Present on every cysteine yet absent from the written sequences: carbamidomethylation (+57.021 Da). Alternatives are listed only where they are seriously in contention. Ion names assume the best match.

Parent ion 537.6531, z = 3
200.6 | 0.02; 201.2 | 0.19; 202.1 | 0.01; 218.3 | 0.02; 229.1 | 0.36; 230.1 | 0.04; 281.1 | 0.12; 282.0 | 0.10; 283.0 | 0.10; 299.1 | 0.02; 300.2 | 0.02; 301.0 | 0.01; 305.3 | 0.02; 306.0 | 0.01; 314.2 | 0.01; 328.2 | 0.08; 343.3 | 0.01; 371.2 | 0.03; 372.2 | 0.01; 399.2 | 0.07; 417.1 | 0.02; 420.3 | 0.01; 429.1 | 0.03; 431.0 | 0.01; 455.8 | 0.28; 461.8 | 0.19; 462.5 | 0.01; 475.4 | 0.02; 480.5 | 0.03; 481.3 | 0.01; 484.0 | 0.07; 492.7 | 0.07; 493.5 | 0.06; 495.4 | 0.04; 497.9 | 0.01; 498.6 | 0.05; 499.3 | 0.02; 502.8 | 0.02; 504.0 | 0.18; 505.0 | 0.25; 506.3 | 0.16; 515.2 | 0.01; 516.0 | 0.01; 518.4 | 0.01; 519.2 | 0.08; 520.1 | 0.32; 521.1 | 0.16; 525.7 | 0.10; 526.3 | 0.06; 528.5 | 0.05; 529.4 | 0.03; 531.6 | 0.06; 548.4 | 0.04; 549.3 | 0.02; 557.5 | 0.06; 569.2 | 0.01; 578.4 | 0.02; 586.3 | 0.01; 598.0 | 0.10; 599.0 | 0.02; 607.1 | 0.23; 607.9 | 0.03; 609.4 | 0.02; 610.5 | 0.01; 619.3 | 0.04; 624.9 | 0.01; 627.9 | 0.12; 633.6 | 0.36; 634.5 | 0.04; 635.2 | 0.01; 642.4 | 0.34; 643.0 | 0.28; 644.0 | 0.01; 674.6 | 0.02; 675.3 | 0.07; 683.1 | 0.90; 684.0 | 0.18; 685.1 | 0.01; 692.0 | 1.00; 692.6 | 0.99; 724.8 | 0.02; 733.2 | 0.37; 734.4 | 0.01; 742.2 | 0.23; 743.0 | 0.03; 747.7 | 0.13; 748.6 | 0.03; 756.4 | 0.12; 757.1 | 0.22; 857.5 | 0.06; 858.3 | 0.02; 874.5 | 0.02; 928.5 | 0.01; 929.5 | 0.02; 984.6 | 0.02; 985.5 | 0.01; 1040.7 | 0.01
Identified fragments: y(9) 2+ 557.5 | y(10) 2+ 607.1 | y(11) 2+ 642.4 | y(12) 2+ 692.0 | y(12) 3+ 461.8 | y(13) 2+ 756.4 | y(13) 3+ 505.0 | b(2) 229.1 | b(3) 328.2 | b(4) 399.2 | b(13) 2+ 733.2 | y(10)-H2O 2+ 598.0 | y(11)-H2O 2+ 633.6 | y(13)-H2O 2+ 747.7 | a(2) 201.2 | a(3) 300.2 | b(12) 2+ or y(12)-H2O 2+ 683.1
First choice: VEVAVEKNDRKPVK [confident]
Modified residues: none; Formula: C70H123N21O22; Monoisotopic mass: 1609.9152 Da; Mass error: +13.8 ppm; Intensity explained: 48%; Cleavages seen: 6 of 13; Precursor neutral mass: 1609.937 Da

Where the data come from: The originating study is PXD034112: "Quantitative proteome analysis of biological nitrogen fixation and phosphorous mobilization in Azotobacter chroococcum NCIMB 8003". Label-free quantitative proteomics of the free-living diazotroph Azotobacter chroococcum grown under nitrogen-fixing (diazotrophic) and/or phosphorus-mobilizing conditions. Cells were sampled at matched growth and consumption rates to compare proteome changes between conditions. The dataset was later reanalysed to test how statistical methods affect functional enrichment. The sample: organism: Azotobacter chroococcum; strain: NCIMB 8003; material: cells. The proteins were cleaved with trypsin. The fragmentation method was CID, and the measurements were made on Orbitrap Fusion. The fragment scans are low resolution (about ±0.5 m/z).